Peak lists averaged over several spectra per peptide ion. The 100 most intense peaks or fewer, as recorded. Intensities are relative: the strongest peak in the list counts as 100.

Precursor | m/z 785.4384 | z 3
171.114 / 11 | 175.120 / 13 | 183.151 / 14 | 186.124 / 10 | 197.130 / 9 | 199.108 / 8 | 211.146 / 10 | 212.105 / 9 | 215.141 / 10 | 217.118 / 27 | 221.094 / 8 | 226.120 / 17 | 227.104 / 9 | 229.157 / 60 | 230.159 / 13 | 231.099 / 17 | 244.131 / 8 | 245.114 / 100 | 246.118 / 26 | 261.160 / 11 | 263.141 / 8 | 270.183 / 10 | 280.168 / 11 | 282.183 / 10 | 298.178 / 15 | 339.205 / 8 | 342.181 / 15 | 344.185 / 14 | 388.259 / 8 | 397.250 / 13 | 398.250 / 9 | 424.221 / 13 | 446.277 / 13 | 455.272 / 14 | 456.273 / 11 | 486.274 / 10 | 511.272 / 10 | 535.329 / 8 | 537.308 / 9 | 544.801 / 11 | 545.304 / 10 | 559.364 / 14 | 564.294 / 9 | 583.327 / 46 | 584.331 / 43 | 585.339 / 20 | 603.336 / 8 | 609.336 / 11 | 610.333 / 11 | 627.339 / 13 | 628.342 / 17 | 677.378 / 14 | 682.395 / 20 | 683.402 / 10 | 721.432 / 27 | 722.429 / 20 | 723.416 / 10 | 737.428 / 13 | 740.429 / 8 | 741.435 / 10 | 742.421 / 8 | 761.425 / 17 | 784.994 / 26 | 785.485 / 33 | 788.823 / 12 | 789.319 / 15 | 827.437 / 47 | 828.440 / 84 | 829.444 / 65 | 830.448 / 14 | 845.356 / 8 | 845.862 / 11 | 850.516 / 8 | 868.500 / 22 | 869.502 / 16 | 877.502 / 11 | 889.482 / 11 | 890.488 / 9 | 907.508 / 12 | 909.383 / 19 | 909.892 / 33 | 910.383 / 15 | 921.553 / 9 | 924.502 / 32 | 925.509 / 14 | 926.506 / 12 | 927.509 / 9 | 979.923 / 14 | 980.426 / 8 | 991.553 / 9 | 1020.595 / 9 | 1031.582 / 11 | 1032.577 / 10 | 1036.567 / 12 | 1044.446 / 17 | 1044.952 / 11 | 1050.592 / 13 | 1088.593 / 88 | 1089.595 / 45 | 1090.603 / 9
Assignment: YN[+0.9840]GKLIAYPIAVEALSLIYNK, probability 90%
Molecular formula: C112H176N24O31; Theoretical neutral mass: 2353.2933 Da; Intensity explained: 10%; Bond coverage: 11 of 20; Protein match: Maltose/maltodextrin-binding periplasmic protein (malE, P0AEX9); Residues: 125-145; Organism: Escherichia coli
Peak assignments: y2-NH3 = 244.131 | y2 = 261.160 | y3 = 424.221 | b9 2+ = 511.272 | y4 = 537.308 | b11 2+ = 603.336 | y6 = 737.428 | b7 = 761.425 | y7 = 850.516 | y8 = 921.553 | b8 = 924.502 | b8 isotope = 925.509 | b8 2nd isotope = 926.506 | b8 3rd isotope = 927.509 | y9 = 1050.592

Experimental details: Taxon: Escherichia coli. Fragmentation: HCD.